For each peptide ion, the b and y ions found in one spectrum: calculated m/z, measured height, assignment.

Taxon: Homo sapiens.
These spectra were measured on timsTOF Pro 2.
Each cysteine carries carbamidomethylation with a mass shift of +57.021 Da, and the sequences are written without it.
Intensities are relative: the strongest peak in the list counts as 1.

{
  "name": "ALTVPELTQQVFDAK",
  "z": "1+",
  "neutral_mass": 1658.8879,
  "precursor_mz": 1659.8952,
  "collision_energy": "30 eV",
  "mass": [480.245,707.372,724.424,1180.657,1275.658,1442.753,1588.858],
  "intensity": [0.646,0.492,0.312,0.502,0.513,1.000,0.916],
  "annotation": ["y4","y6","b7","b11","y11","b13","y14"]
}

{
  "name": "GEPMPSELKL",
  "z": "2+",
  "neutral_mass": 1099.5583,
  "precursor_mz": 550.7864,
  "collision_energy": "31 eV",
  "mass": [502.324,589.356,686.408,817.449,914.502],
  "intensity": [0.369,0.954,1.000,0.646,0.692],
  "annotation": ["y4","y5","y6","y7","y8"]
}

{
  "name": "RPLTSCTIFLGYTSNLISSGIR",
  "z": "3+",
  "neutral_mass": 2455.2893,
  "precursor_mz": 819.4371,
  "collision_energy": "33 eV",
  "mass": [432.257,465.247,519.289,538.781,595.324,605.825,623.834,632.373,634.336,745.457,755.890,799.406,816.403,859.500,929.487,946.532,969.511,1047.579,1076.556,1189.640,1267.664,1380.748],
  "intensity": [0.988,0.374,0.632,0.890,0.840,0.767,0.779,0.920,1.000,0.669,0.877,0.681,0.350,0.564,0.448,0.706,0.503,0.325,0.485,0.307,0.288,0.184],
  "annotation": ["y4","b8^2+","y5","b9^2+","b10^2+","y11^2+","b11^2+","y6","y12^2+","y7","b13^2+","b14^2+","b7","y8","b8","y9","b17^2+","y10","b9","b10","y12","y13"]
}

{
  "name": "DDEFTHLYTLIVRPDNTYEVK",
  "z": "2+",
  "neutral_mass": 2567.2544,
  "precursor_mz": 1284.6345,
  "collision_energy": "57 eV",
  "mass": [231.061,360.104,538.287,608.220,745.279,753.378,858.363,868.405,965.457,1021.426,1121.559,1122.474,1220.627,1235.558,1333.711,1348.642],
  "intensity": [0.904,1.000,0.574,0.640,0.618,0.647,0.647,0.537,0.735,0.412,0.419,0.427,0.140,0.162,0.441,0.596],
  "annotation": ["b2","b3","y4","b5","b6","y6","b7","y7","y8","b8","y9","b9","y10","b10","y11","b11"]
}

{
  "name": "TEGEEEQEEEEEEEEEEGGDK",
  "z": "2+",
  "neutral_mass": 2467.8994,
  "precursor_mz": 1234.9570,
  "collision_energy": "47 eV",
  "mass": [288.119,376.183,505.225,546.204,634.268,763.310,892.353,932.348,1021.396,1061.391,1150.438,1190.433,1279.481,1319.476,1408.523,1537.566,1666.609],
  "intensity": [0.843,0.820,1.000,0.453,0.546,0.157,0.430,0.314,0.436,0.668,0.471,0.262,0.442,0.279,0.587,0.250,0.267],
  "annotation": ["b3","y4","y5","b5","y6","y7","y8","b8","y9","b9","y10","b10","y11","b11","y12","y13","y14"]
}

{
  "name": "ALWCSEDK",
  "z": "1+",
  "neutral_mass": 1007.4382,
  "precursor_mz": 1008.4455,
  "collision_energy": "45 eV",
  "mass": [478.214,531.238,618.270,638.245,824.324],
  "intensity": [0.791,1.000,0.620,0.512,0.434],
  "annotation": ["y4","b4","b5","y5","y6"]
}

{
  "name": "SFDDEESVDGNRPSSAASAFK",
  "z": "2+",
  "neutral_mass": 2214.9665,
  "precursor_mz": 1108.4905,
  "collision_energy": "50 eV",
  "mass": [294.181,723.247,909.347,1024.374,1192.607,1493.734],
  "intensity": [0.886,0.428,0.486,0.581,1.000,0.305],
  "annotation": ["y2","b6","b8","b9","y12","y15"]
}

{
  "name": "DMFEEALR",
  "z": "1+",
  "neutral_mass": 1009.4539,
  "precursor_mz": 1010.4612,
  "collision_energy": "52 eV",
  "mass": [359.240,488.283,523.186,652.228,723.265,836.349,895.434],
  "intensity": [0.490,0.547,1.000,0.572,0.799,0.686,0.667],
  "annotation": ["y3","y4","b4","b5","b6","b7","y7"]
}

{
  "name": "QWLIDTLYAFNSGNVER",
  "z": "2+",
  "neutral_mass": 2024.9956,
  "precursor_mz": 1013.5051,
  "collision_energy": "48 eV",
  "mass": [304.162,315.145,428.229,541.313,574.294,656.340,661.326,757.388,775.369,870.472,922.438,993.475,1033.535,1104.572,1156.538,1251.641,1269.622,1370.670,1485.697,1598.781],
  "intensity": [0.410,0.465,0.541,0.645,0.754,0.574,0.814,0.049,0.312,0.312,0.240,0.470,0.590,0.579,1.000,0.426,0.208,0.175,0.208,0.317],
  "annotation": ["y2","b2","b3","b4","y5","b5","y6","b6","y7","b7","y8","y9","b8","b9","y10","b10","y11","y12","y13","y14"]
}

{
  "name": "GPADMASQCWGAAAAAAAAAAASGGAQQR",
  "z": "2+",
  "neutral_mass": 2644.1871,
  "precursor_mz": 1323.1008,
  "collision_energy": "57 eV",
  "mass": [303.178,543.223,703.348,774.385,916.460,918.344,987.497,1104.424,1516.631],
  "intensity": [0.778,0.451,1.000,0.340,0.431,0.458,0.425,0.294,0.281],
  "annotation": ["y2","b6","y7","y8","y10","b9","y11","b10","b16"]
}

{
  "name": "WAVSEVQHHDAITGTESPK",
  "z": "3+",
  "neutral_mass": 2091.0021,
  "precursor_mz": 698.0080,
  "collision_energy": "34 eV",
  "mass": [258.124,357.192,444.224,578.286,719.357,760.379,832.441,868.416,903.478,917.950,953.469,1155.564],
  "intensity": [0.462,0.993,0.848,0.490,0.642,0.807,0.255,1.000,0.324,0.869,0.655,0.607],
  "annotation": ["b2","b3","b4","y11^2+","y7","y14^2+","y8","y16^2+","y9","y17^2+","y18^2+","y11"]
}

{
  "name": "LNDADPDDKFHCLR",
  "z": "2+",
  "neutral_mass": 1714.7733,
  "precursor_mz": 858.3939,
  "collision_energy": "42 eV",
  "mass": [343.161,448.234,529.225,585.293,732.361,741.305,860.456,975.483,1090.510,1187.563,1302.590],
  "intensity": [0.890,1.000,0.780,0.924,0.924,0.551,0.373,0.246,0.483,0.754,0.466],
  "annotation": ["b3","y3","b5","y4","y5","b7","y6","y7","y8","y9","y10"]
}

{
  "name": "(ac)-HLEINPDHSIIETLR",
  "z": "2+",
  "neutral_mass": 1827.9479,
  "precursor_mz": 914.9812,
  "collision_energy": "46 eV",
  "mass": [389.251,518.293,631.377,744.461,968.552,1083.579,1180.632,1294.675],
  "intensity": [0.630,0.834,0.751,1.000,0.694,0.312,0.675,0.490],
  "annotation": ["y3","y4","y5","y6","y8","y9","y10","y11"]
}

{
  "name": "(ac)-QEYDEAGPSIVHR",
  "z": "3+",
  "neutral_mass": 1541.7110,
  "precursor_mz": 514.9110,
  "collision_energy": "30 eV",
  "mass": [312.178,354.711,411.246,524.330,611.362,708.415,765.437,778.289,965.516],
  "intensity": [0.164,0.490,1.000,0.538,0.908,0.856,0.644,0.332,0.226],
  "annotation": ["y2","y6^2+","y3","y4","y5","y6","y7","b6","y9"]
}